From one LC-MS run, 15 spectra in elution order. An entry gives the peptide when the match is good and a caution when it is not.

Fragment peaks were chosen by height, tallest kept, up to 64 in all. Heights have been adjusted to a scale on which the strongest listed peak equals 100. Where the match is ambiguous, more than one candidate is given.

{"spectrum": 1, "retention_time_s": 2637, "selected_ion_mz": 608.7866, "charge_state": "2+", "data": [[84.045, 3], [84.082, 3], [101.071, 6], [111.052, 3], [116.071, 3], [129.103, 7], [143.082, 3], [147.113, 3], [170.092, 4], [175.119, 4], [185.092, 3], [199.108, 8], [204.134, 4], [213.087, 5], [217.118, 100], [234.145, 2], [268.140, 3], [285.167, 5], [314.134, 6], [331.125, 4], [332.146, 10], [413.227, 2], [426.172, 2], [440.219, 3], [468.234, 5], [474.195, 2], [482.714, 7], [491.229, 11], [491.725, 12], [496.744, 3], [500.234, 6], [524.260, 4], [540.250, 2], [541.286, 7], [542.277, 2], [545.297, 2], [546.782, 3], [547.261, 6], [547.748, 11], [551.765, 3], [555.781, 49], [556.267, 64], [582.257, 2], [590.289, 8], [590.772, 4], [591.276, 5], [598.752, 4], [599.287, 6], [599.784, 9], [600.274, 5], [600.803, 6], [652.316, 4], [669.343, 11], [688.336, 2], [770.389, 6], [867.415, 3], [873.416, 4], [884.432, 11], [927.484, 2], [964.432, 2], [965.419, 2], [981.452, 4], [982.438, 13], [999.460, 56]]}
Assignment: QRQQQTNDPT selected as M+1
Certainty: fairly high
Theoretical neutral mass: 1214.5640 Da
Intensity explained: 57%
Matched peaks:
ion	m/z
imm(Q-NH3)	84.045
a1	101.071
int DP-CO	185.092
y2-H2O	199.108
int DP	213.087
y2	217.118
b2-NH3	268.140
b2	285.167
y3-H2O	314.134
int TND	331.125
y3	332.146
b3	413.227
b8-H2O++	491.229
b8-NH3++	491.725
b8++	500.234
b4-NH3	524.260
b9-NH3++	540.250
b4	541.286
precursor-H2O++	599.287
precursor-H2O++ 13C	599.784
b5-NH3	652.316
b5	669.343
b6	770.389
b7-NH3	867.415
b7	884.432
b8-H2O	981.452
b8-NH3	982.438
b8	999.460

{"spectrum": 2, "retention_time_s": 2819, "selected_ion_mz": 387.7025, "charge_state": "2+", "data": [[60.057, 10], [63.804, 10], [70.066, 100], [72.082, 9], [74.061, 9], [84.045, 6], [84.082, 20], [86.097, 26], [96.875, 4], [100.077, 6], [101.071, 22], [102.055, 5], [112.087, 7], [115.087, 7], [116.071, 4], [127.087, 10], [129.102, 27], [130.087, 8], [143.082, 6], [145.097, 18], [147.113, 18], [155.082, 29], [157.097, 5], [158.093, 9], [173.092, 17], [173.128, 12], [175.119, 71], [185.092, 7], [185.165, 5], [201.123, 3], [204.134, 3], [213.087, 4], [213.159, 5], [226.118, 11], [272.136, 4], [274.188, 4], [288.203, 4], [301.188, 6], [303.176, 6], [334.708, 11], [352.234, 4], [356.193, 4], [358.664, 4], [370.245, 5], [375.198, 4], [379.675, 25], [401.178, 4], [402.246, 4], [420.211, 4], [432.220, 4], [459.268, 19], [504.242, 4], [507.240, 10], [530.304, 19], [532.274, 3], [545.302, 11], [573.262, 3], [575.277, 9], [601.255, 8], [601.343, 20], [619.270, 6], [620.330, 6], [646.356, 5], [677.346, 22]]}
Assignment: PGLSGSEK
Certainty: high
Theoretical neutral mass: 773.3919 Da
Intensity explained: 38%
Matched peaks:
ion	m/z
imm(P)	70.066
imm(E-H2O)	84.045
imm(K-NH3)	84.082
imm(L/I)	86.097
imm(E)	102.055
a2	127.087
y1-H2O	129.102
y1-NH3	130.087
y1	147.113
b2	155.082
y4	420.211
y5	507.240
y6	620.330
y7	677.346

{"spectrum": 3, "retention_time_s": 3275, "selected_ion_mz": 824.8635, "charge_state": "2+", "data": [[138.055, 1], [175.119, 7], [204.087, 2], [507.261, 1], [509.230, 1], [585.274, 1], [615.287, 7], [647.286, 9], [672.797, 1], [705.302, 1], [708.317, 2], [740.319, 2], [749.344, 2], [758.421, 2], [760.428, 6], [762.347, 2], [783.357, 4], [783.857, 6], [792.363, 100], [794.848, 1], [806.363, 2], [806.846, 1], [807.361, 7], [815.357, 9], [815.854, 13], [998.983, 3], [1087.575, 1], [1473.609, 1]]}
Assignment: APADFEEM(+15.99)RGHSER selected as M+1
Certainty: fairly high
Theoretical neutral mass: 1646.7107 Da
Intensity explained: 77%
Matched peaks:
ion	m/z
y1	175.119
y8++	509.230
y5	585.274
y10-CH4SO++	615.287
y10++	647.286
y12-CH4SO++	708.317
y12++	740.319
precursor-CH4SO++	792.363
precursor-H2O++	815.357
precursor-NH3++	815.854
b13	1473.609

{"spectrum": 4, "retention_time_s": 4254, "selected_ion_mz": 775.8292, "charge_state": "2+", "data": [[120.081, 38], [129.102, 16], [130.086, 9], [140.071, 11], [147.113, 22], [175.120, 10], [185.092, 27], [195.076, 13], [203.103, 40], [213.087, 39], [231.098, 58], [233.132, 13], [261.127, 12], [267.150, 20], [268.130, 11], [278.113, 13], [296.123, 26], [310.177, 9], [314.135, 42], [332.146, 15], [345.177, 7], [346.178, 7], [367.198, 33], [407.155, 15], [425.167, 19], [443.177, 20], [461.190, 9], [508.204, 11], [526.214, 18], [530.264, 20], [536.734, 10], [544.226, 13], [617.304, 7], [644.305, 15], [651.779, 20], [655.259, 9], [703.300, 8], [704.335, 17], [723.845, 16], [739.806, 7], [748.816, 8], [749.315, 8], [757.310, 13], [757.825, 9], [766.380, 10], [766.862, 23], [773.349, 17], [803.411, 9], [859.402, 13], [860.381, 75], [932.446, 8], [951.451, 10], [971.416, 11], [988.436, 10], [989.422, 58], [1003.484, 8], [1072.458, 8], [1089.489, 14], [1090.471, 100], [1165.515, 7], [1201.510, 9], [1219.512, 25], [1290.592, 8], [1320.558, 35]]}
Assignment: ETTETESQ(+0.98)NYGYK
Certainty: fairly high
Alternative assignments: ETTETESQN(+0.98)YGYK, very low
These differ only in where the modification sits.
Theoretical neutral mass: 1549.6420 Da
Intensity explained: 62%
Matched peaks under the best match:
ion	m/z
y1-H2O	129.102
y1-NH3	130.086
y1	147.113
a2	203.103
b2-H2O	213.087
b2	231.098
int NY	278.113
y2	310.177
b3-H2O	314.135
b3	332.146
y3	367.198
int Q(+0.98)NY	407.155
b4-H2O	443.177
b4	461.190
y4	530.264
y9-H2O++	536.734
b5-H2O	544.226
y5	644.305
y11-H2O++	651.779
y6	773.349
y7	860.381
y8-H2O	971.416
y8	989.422
y9-H2O	1072.458
y9	1090.471
y10-H2O	1201.510
y10	1219.512
y11	1320.558

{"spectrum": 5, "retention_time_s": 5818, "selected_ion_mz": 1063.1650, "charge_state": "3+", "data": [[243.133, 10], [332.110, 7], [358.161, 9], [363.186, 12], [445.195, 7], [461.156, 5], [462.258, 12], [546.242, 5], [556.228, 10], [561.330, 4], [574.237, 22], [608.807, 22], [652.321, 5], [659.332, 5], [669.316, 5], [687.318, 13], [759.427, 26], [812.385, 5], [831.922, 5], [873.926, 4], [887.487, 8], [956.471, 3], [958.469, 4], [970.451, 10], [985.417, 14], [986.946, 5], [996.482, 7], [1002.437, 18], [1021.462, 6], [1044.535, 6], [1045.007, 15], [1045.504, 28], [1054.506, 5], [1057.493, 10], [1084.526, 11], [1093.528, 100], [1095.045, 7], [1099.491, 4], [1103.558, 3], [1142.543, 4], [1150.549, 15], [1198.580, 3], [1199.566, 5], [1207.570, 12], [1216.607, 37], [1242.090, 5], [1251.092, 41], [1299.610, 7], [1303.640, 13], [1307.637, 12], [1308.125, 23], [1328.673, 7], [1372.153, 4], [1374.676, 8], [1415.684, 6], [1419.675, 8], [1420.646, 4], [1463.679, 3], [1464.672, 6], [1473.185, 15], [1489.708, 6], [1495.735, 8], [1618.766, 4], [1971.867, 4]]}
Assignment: IEDSEISNNPPGSTKEDASP(+15.99)SEQPTVVSEK
Certainty: fairly high
Theoretical neutral mass: 3186.4688 Da
Intensity explained: 83%
Matched peaks:
ion	m/z
b2	243.133
int EDS	332.110
b3	358.161
y3	363.186
b4	445.195
int EDSE	461.156
y4	462.258
a5	546.242
b5-H2O	556.228
y5	561.330
b5	574.237
y11++	608.807
y12++	652.321
b6-H2O	669.316
b6	687.318
y7	759.427
y16++	873.926
y8	887.487
b9-NH3	985.417
y19++	996.482
b9	1002.437
y20++	1045.007
y20++ 13C	1045.504
precursor-NH3+++	1057.493
y21-H2O++	1084.526
y21++	1093.528
b10	1099.491
y10	1103.558
y22++	1150.549
y11-H2O	1198.580
y11-NH3	1199.566
y23++	1207.570
y11	1216.607
y24-H2O++	1242.090
y24++	1251.092
y12	1303.640
y25++	1307.637
y26++	1372.153
y13	1374.676
y27++	1415.684
y28-NH3++	1464.672
y28++	1473.185
y14	1489.708
y15	1618.766
b19	1971.867

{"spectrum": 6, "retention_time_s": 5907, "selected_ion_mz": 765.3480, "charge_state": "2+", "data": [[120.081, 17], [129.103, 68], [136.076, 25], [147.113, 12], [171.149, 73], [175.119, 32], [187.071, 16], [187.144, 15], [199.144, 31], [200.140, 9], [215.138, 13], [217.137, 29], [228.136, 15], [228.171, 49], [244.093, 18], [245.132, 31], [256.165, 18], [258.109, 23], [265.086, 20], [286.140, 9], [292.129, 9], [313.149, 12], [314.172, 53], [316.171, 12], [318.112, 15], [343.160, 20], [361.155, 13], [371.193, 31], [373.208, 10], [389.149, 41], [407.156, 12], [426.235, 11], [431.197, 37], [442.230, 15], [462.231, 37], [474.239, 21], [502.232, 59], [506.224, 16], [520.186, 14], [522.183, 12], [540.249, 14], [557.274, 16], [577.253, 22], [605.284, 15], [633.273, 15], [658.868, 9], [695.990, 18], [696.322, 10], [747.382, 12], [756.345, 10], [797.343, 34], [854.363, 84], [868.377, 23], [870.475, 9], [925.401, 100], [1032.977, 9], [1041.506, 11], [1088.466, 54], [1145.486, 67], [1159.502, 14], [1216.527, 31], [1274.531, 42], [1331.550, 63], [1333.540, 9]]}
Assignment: VVDAGYAGYD(+57.02)SAER
Certainty: low
Matched peaks:
ion	m/z
imm(Y)	136.076
a2	171.149
y1	175.119
int DA	187.071
b2	199.144
int DAG	244.093
int VDA	286.140
int AGY	292.129
b3	314.172
int VDAG	343.160
int DAGY	407.156
b5	442.230
y4	462.231
precursor-H2O++	756.345
y6	797.343
y7	854.363
y8	925.401
y9	1088.466
y10	1145.486
y11	1216.527
y12	1331.550

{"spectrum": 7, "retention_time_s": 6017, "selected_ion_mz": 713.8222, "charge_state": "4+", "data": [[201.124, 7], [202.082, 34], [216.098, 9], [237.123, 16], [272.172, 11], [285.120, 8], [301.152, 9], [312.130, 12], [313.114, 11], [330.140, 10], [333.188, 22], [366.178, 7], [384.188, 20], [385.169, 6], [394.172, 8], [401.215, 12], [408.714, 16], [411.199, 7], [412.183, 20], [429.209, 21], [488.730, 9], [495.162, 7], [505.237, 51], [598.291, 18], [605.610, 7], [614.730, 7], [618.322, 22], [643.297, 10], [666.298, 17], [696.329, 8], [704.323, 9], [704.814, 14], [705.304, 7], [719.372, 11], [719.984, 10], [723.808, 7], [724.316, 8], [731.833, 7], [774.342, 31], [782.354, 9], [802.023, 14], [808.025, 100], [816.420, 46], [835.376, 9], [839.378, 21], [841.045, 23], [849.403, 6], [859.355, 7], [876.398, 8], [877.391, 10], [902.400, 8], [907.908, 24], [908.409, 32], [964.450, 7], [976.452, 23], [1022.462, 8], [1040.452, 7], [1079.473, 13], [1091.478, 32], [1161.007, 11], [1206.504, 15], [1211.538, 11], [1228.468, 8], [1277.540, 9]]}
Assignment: GASNVTYDDIHNTGKAN(+0.98)DC(+57.02)PTIGDSAR selected as M+2
Certainty: fairly high
Theoretical neutral mass: 2849.2522 Da
Intensity explained: 74%
Matched peaks:
ion	m/z
int VT	201.124
int SN	202.082
b3	216.098
y6-NH3++	301.152
b4-H2O	312.130
b4-NH3	313.114
b4	330.140
y3	333.188
int DIH	366.178
a5	401.215
y8++	408.714
b5-H2O	411.199
b5-NH3	412.183
b5	429.209
y9++	488.730
y5	505.237
y17+++	605.610
y6	618.322
y18+++	643.297
y7	719.372
y20+++	719.984
y14++	731.833
y21+++	774.342
y15++	782.354
y22+++	808.025
y8	816.420
y16++	839.378
y23+++	841.045
y17++	907.908
y17++ 13C	908.409
y18++	964.450
y9	976.452
y20++	1079.473
y10	1091.478
y21++	1161.007
y11	1206.504
y22++	1211.538
y12	1277.540

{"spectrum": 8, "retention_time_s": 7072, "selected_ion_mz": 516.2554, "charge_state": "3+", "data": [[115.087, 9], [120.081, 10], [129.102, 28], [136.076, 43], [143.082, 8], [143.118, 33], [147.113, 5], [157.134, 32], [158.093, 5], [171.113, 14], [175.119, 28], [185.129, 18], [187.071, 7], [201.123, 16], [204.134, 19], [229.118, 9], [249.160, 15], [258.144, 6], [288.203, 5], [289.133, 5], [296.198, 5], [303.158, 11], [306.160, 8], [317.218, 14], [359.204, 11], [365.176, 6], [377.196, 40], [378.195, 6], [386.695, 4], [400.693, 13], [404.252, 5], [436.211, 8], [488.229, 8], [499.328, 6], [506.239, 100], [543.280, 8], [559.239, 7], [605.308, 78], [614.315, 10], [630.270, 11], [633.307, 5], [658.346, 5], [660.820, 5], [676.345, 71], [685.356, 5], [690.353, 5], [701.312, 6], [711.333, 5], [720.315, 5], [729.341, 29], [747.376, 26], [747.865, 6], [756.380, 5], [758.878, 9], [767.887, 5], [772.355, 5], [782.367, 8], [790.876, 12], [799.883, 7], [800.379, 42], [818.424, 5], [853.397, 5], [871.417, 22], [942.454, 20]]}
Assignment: GLKN(+0.98)EADAAAVEAMR
Certainty: fairly high
Theoretical neutral mass: 1545.7457 Da
Intensity explained: 66%
Matched peaks:
ion	m/z
int AA-CO	115.087
int AA	143.082
a2	143.118
y1-NH3	158.093
b2	171.113
y1	175.119
int AD	187.071
int VE-CO	201.123
int VE	229.118
y2-NH3	289.133
y5++	303.158
y2	306.160
b7++	365.176
y3	377.196
b8++	400.693
b9++	436.211
y4-H2O	488.229
y4	506.239
b5	543.280
y5	605.308
b6	614.315
y6	676.345
b7-H2O	711.333
b7	729.341
y7	747.376
b8-H2O	782.367
b8	800.379
y8	818.424
b9	871.417
b10	942.454

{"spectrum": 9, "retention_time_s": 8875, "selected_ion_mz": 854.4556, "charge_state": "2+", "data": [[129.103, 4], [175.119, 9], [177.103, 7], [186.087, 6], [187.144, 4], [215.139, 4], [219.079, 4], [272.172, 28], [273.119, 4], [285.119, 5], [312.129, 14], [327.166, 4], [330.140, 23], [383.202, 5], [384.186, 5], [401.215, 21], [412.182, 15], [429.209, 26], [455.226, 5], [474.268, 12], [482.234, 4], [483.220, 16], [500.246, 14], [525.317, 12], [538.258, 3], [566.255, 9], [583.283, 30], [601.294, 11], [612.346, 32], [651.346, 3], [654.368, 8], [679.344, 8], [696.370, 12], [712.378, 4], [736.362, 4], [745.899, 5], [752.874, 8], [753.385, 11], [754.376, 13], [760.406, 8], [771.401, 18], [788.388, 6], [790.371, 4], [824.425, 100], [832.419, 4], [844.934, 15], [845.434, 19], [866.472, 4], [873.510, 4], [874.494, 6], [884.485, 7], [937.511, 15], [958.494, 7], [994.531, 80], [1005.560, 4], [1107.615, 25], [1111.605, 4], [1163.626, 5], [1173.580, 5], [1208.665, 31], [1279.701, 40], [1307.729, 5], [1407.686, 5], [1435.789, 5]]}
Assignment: (+57.02)-AGSGVATLGLPDSPGVPR
Certainty: low
Matched peaks:
ion	m/z
y1	175.119
b2	186.087
int TL-CO	187.144
int TL	215.139
y2	272.172
b3	273.119
b4-H2O	312.129
b4	330.140
a5	401.215
b5	429.209
b6-H2O	482.234
b6	500.246
y5	525.317
b7-H2O	583.283
b7	601.294
y6	612.346
b8-H2O	696.370
b9-H2O	753.385
b9	771.401
y8	824.425
b10-H2O	866.472
b10	884.485
y9	937.511
y10	994.531
y11	1107.615
y12	1208.665
y13	1279.701
y15	1435.789

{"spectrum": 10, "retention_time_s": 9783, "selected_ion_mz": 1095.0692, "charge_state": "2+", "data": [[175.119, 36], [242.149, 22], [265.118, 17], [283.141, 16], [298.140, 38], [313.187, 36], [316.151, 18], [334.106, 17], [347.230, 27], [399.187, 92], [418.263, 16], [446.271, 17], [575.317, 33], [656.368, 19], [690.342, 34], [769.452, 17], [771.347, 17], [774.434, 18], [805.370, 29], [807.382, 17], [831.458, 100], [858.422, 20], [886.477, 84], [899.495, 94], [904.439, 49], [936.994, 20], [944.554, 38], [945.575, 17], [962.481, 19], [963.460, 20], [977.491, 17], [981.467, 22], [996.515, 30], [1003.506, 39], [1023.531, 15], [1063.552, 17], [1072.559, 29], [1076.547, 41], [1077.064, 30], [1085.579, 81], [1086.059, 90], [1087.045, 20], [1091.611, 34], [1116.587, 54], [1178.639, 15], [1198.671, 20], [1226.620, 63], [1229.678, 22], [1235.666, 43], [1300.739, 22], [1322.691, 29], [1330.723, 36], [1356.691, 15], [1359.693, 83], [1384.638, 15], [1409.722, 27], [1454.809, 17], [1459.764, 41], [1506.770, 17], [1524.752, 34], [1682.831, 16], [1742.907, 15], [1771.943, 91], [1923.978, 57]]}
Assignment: (+43.01)-TATTPSKETILVVDDEASIR
Certainty: medium
Matched peaks:
ion	m/z
y1	175.119
int PSK	313.187
y4	446.271
y5	575.317
y6	690.342
y7	805.370
y16++	886.477
y8	904.439
y17++	936.994
y9	1003.506
precursor-H2O++	1086.059
y10	1116.587
y11	1229.678
y12	1330.723
y13	1459.764
y16	1771.943

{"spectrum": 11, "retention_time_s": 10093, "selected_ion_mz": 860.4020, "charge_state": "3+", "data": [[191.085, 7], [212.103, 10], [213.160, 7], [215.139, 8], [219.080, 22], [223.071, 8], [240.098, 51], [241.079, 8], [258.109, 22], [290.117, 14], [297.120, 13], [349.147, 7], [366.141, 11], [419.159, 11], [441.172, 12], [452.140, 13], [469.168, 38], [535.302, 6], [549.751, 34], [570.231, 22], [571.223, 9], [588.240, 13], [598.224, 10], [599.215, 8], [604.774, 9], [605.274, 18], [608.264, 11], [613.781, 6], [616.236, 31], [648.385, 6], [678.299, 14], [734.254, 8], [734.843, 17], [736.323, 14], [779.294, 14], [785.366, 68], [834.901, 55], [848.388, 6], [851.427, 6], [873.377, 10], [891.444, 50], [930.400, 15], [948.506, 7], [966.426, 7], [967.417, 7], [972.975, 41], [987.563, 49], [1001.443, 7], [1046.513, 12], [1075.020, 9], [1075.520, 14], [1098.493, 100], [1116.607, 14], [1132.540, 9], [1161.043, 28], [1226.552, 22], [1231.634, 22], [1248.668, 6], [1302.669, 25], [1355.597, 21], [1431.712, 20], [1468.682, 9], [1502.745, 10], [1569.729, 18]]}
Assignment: EQGN(+0.98)GFYLVTLEQPAGHQC(+57.02)LC(+57.02)R selected as M+1
Certainty: fairly high
Theoretical neutral mass: 2577.1740 Da
Intensity explained: 65%
Matched peaks:
ion	m/z
int LV	213.160
int TL	215.139
b2-H2O	240.098
b2	258.109
b3-H2O	297.120
b5-H2O	469.168
y9++	549.751
y4	608.264
y10++	613.781
b6-H2O	616.236
y11++	678.299
y12++	734.843
y5	736.323
b7-H2O	779.294
y13++	785.366
y14++	834.901
y6	873.377
y15++	891.444
y7	930.400
y16++	972.975
y8	1001.443
y17++	1046.513
y18++	1075.020
y18++ 13C	1075.520
y9	1098.493
y19++	1132.540
y20++	1161.043
y10	1226.552
y11	1355.597
y12	1468.682
y13	1569.729

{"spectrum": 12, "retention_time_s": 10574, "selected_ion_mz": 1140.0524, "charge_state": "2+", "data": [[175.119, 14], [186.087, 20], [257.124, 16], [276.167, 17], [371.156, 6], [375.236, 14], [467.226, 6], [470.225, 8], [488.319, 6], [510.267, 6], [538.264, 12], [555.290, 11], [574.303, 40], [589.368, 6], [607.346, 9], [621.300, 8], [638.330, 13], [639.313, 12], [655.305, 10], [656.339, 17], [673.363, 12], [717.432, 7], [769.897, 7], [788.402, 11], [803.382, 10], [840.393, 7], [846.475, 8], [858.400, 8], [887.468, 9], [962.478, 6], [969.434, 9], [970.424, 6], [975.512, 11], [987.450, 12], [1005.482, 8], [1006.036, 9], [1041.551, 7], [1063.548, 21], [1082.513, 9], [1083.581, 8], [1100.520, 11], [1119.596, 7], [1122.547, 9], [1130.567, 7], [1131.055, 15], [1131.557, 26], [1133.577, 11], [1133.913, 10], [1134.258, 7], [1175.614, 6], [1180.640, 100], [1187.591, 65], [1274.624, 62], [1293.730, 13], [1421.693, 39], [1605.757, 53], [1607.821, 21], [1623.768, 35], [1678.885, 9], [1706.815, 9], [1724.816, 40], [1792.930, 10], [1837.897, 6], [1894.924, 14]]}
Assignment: GQAQGLTW(+15.99)FSPDEEQTLVTR
Certainty: fairly high
Theoretical neutral mass: 2278.0866 Da
Intensity explained: 56%
Matched peaks:
ion	m/z
y1	175.119
b2	186.087
b3	257.124
y2	276.167
y3	375.236
y4	488.319
b6-NH3	538.264
b6	555.290
y5	589.368
b7-H2O	638.330
b7-NH3	639.313
b7	656.339
y6	717.432
y13-H2O++	803.382
b8-H2O	840.393
y7	846.475
y8	975.512
b9	1005.482
precursor-H2O++	1131.055
precursor-H2O++ 13C	1131.557
y10	1187.591
y11	1274.624
y12	1421.693
y13-H2O	1605.757
y13	1623.768
y14-H2O	1706.815
y14	1724.816
y15	1837.897
y16	1894.924

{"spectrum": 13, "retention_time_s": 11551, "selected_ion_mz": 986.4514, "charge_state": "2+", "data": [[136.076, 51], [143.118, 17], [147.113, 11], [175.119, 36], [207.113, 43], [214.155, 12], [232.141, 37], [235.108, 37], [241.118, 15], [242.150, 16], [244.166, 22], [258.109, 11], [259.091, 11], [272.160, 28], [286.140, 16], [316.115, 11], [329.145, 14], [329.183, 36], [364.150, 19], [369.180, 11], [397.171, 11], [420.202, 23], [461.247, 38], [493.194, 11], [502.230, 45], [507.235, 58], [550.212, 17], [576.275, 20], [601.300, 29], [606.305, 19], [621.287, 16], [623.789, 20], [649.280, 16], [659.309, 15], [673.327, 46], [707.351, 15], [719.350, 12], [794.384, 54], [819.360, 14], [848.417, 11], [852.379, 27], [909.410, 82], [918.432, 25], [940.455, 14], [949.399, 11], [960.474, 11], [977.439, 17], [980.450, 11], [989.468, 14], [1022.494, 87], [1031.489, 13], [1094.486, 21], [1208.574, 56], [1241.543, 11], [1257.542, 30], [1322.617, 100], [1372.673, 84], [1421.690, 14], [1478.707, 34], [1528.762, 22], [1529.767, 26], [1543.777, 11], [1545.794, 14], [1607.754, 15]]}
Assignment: AYEEGVNWLDSTVSGMGR selected as M+1
Certainty: high
Theoretical neutral mass: 1969.8840 Da
Intensity explained: 56%
Matched peaks:
ion	m/z
imm(Y)	136.076
y1	175.119
a2	207.113
y2	232.141
b2	235.108
int EE	259.091
int EGV	286.140
int EEG	316.115
b3	364.150
y4	420.202
b4	493.194
int WLDS	502.230
y5	507.235
b5	550.212
y6	606.305
a6	621.287
b6	649.280
y7	707.351
y8	794.384
y9	909.410
b8	949.399
precursor-NH3++	977.439
y10	1022.494
y11	1208.574
y12	1322.617
y13	1421.690
y14	1478.707
y15	1607.754

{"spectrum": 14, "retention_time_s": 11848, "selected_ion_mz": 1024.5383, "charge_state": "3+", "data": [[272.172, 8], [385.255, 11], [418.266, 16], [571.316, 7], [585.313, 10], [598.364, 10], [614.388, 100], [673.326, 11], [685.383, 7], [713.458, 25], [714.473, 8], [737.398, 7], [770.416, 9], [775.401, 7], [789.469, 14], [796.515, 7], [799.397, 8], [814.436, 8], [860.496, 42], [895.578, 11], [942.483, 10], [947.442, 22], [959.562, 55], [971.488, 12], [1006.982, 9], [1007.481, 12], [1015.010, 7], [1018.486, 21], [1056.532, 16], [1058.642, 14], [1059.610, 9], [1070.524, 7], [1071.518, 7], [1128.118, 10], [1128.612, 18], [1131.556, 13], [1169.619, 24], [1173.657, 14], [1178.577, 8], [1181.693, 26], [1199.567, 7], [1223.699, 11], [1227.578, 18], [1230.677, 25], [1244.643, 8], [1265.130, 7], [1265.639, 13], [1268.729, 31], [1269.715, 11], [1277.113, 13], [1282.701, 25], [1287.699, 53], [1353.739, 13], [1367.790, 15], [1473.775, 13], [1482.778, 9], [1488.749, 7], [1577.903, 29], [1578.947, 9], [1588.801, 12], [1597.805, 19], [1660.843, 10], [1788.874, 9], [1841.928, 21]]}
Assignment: VKQELSEQNLLAEDWGGDVVM(+15.99)VPVSAIK selected as M+1
Certainty: high
Theoretical neutral mass: 3069.5693 Da
Intensity explained: 56%
Matched peaks:
ion	m/z
y4	418.266
b10++	585.313
b5	598.364
y6	614.388
b6	685.383
y7	713.458
y14++	737.398
b14++	799.397
b7	814.436
y8	860.496
b8	942.483
y9	959.562
b18++	1006.982
b18++ 13C	1007.481
b9	1056.532
y10	1058.642
b10	1169.619
y11	1173.657
y13-CH4SO	1223.699
y12	1230.677
b11	1282.701
y13	1287.699
b12	1353.739
y14	1473.775
b13	1482.778
y15	1588.801
b14	1597.805
y17	1788.874

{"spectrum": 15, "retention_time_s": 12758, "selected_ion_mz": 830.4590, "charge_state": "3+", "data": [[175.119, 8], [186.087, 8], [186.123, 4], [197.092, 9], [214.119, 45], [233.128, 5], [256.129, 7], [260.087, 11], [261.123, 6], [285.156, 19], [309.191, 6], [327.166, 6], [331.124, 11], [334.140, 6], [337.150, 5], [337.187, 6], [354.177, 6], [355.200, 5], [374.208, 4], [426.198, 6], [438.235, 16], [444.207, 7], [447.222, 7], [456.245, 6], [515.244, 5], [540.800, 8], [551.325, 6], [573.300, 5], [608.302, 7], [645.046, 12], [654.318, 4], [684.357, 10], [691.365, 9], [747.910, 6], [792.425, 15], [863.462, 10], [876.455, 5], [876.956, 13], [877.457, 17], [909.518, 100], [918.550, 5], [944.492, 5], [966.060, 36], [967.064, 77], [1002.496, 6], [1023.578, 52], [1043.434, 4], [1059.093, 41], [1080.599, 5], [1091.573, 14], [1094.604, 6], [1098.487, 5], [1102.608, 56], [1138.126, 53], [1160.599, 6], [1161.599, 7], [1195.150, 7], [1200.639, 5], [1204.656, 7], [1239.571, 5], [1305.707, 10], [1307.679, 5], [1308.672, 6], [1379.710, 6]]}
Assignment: VNASADLPLLLSVDRPAVFTYAR selected as M+1
Certainty: high
Theoretical neutral mass: 2487.3486 Da
Intensity explained: 55%
Matched peaks:
ion	m/z
y1	175.119
int NA	186.087
a2	186.123
b2-NH3	197.092
b2	214.119
b3	285.156
b4-H2O	354.177
b5-NH3	426.198
y9++	540.800
y12++	691.365
y13++	747.910
b9-H2O	863.462
y16++	909.518
y17++	966.060
y18++	1023.578
y19++	1059.093
y9	1080.599
y20++	1102.608
y21++	1138.126
y22++	1195.150

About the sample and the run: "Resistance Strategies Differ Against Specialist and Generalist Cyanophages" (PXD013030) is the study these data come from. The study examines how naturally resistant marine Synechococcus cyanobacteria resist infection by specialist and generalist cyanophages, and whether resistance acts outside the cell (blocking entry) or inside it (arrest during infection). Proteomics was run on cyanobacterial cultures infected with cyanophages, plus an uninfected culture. Sample conditions: organism: Synechococcus; treatment: cyanophage infection. Digestion protease: trypsin. The measurements used Q Exactive as the mass spectrometer and HCD for fragmentation.